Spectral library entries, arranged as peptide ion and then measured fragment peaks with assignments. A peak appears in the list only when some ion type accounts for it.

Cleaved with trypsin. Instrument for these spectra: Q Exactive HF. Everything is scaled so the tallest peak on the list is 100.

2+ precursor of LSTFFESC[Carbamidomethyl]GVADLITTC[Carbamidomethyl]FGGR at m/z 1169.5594
175.1194;20 [y(1)+] 201.1232;12 [b(2)+] 215.1392;11 [internal IT] 267.1513;16 [internal FF-CO]
277.1186;23 [internal FE] 284.1614;44 [b(3)-H2O+] 289.1631;12 [y(3)+] 295.1437;20 [internal FF]
318.1466;13 [internal STF-H2O] 336.1566;17 [internal STF] 424.1877;12 [internal FFE] 436.2285;12 [y(4)+]
596.2610;34 [y(5)+] 697.3135;31 [y(6)+] 798.3599;94 [y(7)+] 911.4442;38 [y(8)+]
1024.5280;46 [y(9)+] 1139.5564;51 [y(10)+] 1210.5966;100 [y(11)+] 1309.6576;16 [y(12)+]
1310.6600;18 [y(12)+ M+1] 1366.6774;78 [y(13)+] 1526.7101;48 [y(14)+] 1613.7385;77 [y(15)+]
1742.7882;48 [y(16)+] 1889.8708;30 [y(17)+]
Conf.: confident, 99%

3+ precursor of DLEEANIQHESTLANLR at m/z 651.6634
175.1194;6 [y(1)+] 186.0881;7 [internal AN] 200.1400;4 [internal NI-CO] 201.0864;2 [internal EA]
201.1238;100 [a(2)+] 214.1556;2 [internal IQ-CO] 215.1395;2 [internal TL] 228.1348;3 [internal NI]
229.1187;24 [b(2)+] 231.0983;3 [internal EE-CO] 241.0823;5 [internal EE-H2O] 242.1500;3 [internal IQ]
243.1347;2 [internal LE] 249.0994;3 [internal HE-H2O] 259.0927;6 [internal EE] 267.1088;2 [internal HE]
271.1770;2 [y(2)-NH3+] 288.2034;2 [y(2)+] 297.1199;3 [internal EAN-H2O] 299.1716;3 [internal ANI]
315.1305;5 [internal EAN] 358.1615;5 [b(3)+] 402.2465;4 [y(3)+] 444.1729;3 [internal EEAN]
473.2842;8 [y(4)+] 520.7789;9 [y(9)++] 575.8026;7 [y(10)-H2O++] 576.2998;8 [y(10)-NH3++]
584.8096;2 [y(10)++] 586.3699;5 [y(5)+] 641.3508;3 [y(11)++] 687.4181;5 [y(6)+]
698.3746;5 [y(12)++] 733.8904;10 [y(13)++] 774.4487;17 [y(7)+] 789.4073;4 [y(14)-H2O++]
798.4112;8 [y(14)++] 853.9279;5 [y(15)-H2O++] 854.4268;7 [y(15)-NH3++] 862.9324;9 [y(15)++]
903.4904;17 [y(8)+] 1040.5507;24 [y(9)+] 1151.5846;3 [y(10)-NH3+] 1168.6106;12 [y(10)+]
Conf.: confident, 99%

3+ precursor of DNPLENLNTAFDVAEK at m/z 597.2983
129.1028;50 [y(1)-H2O+] 130.0868;22 [y(1)-NH3+] 145.0973;13 [internal TA-CO] 147.1133;39 [y(1)+]
173.0925;13 [internal TA] 183.1497;86 [internal PL-CO] 187.1080;20 [internal DV-CO] 198.0871;12 [internal NT-H2O]
200.1400;13 [internal NL-CO] 201.0869;9 [internal AE] 202.0828;35 [a(2)+] 211.1447;42 [internal PL]
212.0671;27 [b(2)-H2O+] 213.0514;51 [b(2)-NH3+] 215.1027;11 [internal DV] 215.1386;11 [internal LE-CO]
216.0978;16 [internal NT] 228.1347;16 [internal NL] 230.0778;88 [b(2)+] 243.1333;12 [internal LE]
244.0928;17 [internal EN] 258.1457;30 [y(2)-H2O+] 263.1028;19 [internal FD] 276.1559;29 [y(2)+]
286.1407;14 [internal DVA] 310.1038;17 [b(3)-NH3+] 327.1306;23 [b(3)+] 334.1414;14 [internal AFD]
340.1877;47 [internal PLE] 347.1935;63 [y(3)+] 357.1775;19 [internal LEN] 362.1722;16 [internal FDV]
412.2231;10 [a(4)+] 423.1878;10 [b(4)-NH3+] 433.2095;12 [internal AFDV] 440.2157;14 [b(4)+]
446.2627;54 [y(4)+] 454.2317;48 [internal NPLE] 561.2874;48 [y(5)+] 567.3169;20 [internal PLENL]
569.2557;12 [b(5)+] 681.3598;14 [internal PLENLN] 683.2966;13 [b(6)+] 708.3585;100 [y(6)+]
779.3937;50 [y(7)+] 796.3815;13 [b(7)+] 880.4441;33 [y(8)+] 976.4797;20 [y(9)-H2O+]
977.4671;20 [y(9)-NH3+] 994.4849;20 [y(9)+]
Conf.: confident, 99%

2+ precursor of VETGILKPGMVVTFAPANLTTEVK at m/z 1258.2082
229.1184;9 [b(2)+] 242.1868;19 [internal LK] 246.1816;7 [y(2)+] 272.1607;17 [internal TGI]
283.1412;7 [internal PAN] 330.1664;4 [b(3)+] 369.1776;10 [b(4)-H2O+] 375.2261;4 [y(3)+]
385.1911;5 [internal PGMV] 385.2459;8 [internal TGIL] 387.1885;17 [b(4)+] 396.2229;3 [internal PANL]
401.2035;11 [internal ETGI] 472.2776;21 [a(5)+] 476.2730;8 [y(4)+] 482.2616;7 [b(5)-H2O+]
484.2594;4 [internal PGMVV] 500.2730;38 [b(5)+] 577.3204;11 [y(5)+] 595.3475;9 [b(6)-H2O+]
613.3566;22 [b(6)+] 690.4042;3 [y(6)+] 741.4590;6 [b(7)+] 952.0236;11 [y(18)++]
970.0402;5 [b(19)++] 972.5379;38 [y(9)+] 1008.5651;6 [y(19)++] 1026.5654;4 [b(10)+]
1043.5782;13 [y(10)+] 1125.6320;5 [b(11)+] 1190.6494;7 [y(11)+] 1224.7024;4 [b(12)+]
1249.1886;4 [prec-H2O++] 1291.6947;14 [y(12)+] 1390.7645;11 [y(13)+] 1472.8136;6 [b(14)+]
1489.8329;7 [y(14)+] 1543.8589;16 [b(15)+] 1677.8889;5 [y(16)+] 1757.9226;7 [y(17)-NH3+]
1774.9441;100 [y(17)+] 1903.0356;10 [y(18)+] 2016.1078;5 [y(19)+]
Conf.: confident, 99%

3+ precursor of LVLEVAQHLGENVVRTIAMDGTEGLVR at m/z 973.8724
213.1603;79 [b(2)+] 215.1399;11 [internal TI] 243.1342;40 [internal LE] 300.1567;14 [internal EVA]
326.2444;33 [b(3)+] 342.2033;27 [internal VLE] 413.2390;12 [internal LEVA] 427.2914;9 [a(4)+]
441.2741;8 [internal VLEV] 444.2975;19 [y(4)+] 455.2878;58 [b(4)+] 554.3579;15 [b(5)+]
625.3971;10 [b(6)+] 731.4061;61 [y(7)+] 759.4172;9 [y(14)++] 865.9695;22 [y(16)++]
890.5139;19 [b(8)+] 903.1462;34 [y(25)+++] 903.4852;76 [y(25)+++ M+1] 930.4982;9 [y(17)++]
958.9995;62 [y(18)++] 968.1865;13 [prec-NH3+++] 977.4830;9 [y(9)+] 1003.5888;15 [b(9)+]
1015.5428;61 [y(19)++] 1048.5088;20 [y(10)+] 1084.0734;78 [y(20)++] 1139.5930;25 [y(21)-NH3++]
1148.0997;40 [y(21)++] 1161.6050;8 [y(11)+] 1174.6121;9 [y(22)-H2O++] 1175.0936;9 [y(22)-NH3++]
1183.6232;100 [y(22)++] 1224.6362;13 [y(23)-NH3++] 1233.1600;50 [y(23)++] 1262.6484;9 [y(12)+]
1297.6873;44 [y(24)++] 1354.2241;50 [y(25)++]
Conf.: confident, 99%